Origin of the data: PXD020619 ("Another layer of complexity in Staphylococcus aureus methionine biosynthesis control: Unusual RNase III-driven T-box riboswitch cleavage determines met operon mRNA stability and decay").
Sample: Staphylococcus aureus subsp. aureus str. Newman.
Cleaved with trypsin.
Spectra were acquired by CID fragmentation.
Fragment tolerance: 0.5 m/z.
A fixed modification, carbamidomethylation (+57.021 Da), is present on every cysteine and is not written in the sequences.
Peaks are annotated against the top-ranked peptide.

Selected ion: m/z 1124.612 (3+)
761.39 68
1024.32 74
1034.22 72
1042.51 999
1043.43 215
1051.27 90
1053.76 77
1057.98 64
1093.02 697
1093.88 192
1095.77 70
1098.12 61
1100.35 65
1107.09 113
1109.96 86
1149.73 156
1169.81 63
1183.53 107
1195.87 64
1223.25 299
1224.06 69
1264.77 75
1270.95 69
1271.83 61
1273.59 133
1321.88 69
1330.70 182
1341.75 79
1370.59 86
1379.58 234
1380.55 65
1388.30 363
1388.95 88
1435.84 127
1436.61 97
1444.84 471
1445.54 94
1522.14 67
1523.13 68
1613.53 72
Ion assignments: no ion series assigned
Best hit: unassigned
Precursor neutral mass: 3370.814 Da